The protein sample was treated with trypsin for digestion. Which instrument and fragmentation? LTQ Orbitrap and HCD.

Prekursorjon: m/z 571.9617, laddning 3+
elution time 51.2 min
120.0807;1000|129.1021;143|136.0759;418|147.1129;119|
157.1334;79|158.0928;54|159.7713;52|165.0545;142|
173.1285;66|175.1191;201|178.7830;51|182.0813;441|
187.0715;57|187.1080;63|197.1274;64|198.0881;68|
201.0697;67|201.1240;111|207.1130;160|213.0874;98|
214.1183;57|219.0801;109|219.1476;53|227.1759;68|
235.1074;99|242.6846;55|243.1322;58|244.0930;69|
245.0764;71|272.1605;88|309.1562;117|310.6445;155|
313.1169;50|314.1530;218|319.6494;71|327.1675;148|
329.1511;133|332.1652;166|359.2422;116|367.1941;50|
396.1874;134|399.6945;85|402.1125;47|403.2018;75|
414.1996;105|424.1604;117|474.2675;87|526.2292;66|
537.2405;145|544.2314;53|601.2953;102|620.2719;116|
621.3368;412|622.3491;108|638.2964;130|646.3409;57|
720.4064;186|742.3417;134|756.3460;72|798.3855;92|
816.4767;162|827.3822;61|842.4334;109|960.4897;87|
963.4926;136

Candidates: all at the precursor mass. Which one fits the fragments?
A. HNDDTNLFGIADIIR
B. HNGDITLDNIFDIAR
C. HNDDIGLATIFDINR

Answer: B (HNGDITLDNIFDIAR). Match counts for b and y ions: 1 for A, 9 for B and 1 for C.

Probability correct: 99%
Ions assigned: immonium F at 120.0807; y1-NH3 at 158.0928; y1 at 175.1191; b6-H2O++ at 310.6445; b6++ at 319.6494; y3 at 359.2422; b4 at 424.1604; y4 at 474.2675; b5 at 537.2405; b6-H2O at 620.2719; y5 at 621.3368; b6 at 638.2964; y8 at 963.4926